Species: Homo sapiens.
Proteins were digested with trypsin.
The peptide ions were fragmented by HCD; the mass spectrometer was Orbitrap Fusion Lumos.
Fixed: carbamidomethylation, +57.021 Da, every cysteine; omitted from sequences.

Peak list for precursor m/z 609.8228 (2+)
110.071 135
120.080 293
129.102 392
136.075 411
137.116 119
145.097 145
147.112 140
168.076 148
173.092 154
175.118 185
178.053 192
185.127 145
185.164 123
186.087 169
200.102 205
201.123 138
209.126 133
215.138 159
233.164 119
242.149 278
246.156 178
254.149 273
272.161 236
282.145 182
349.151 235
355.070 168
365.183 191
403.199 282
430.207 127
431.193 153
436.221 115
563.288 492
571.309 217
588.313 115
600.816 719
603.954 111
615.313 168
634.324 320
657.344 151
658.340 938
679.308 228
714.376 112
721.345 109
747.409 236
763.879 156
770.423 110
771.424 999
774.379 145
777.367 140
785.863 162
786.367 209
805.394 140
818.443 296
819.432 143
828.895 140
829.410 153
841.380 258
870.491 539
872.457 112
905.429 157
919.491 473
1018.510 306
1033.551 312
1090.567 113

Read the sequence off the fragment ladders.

In neutral form, the 2+ precursor at m/z 609.8228 has a mass of 1217.631 Da.

y ions, from the C-terminus, starting at water plus a proton (19.018):
y1 185.127: +166.109 = R(+10.01)
y2 242.149: +57.022 = G
y? 571.309: +329.160 = unidentified residues
y? 658.340: +87.031 = S
y? 771.424: +113.084 = L/I
y? 870.491: +99.067 = V
y? 1033.551: +163.060 = Y
y? 1090.567: +57.016 = G
Remaining mass between the last y ion and MH+: 128.07 = Q

The b ions, taken from the N-terminus, build up from a proton (1.007):
b2 186.087: +185.080 = a gap (could be A + N, or G + Q, in either order)
b3 349.151: +163.064 = Y

That gives QGYVLS[gap 329.160]GR(+10); these steps do not settle the rest. L = Leu or Ile.

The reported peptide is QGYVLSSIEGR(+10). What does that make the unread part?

329.160 Da is SIE, whose residues add up to 329.159.
Peptide mass: 1217.628 Da (calculated).

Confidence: 99%
Ion assignments: 771.424 y7, 658.340 y6, 600.816 p-H2O++, 870.491 y8, 136.075 immonium Y, 1033.551 y9, 242.149 y2, 349.151 b3, 571.309 y5, 186.087 b2, 431.193 b4-NH3, 168.076 b2-H2O, 185.127 y1, 430.207 b4-H2O, 1090.567 y10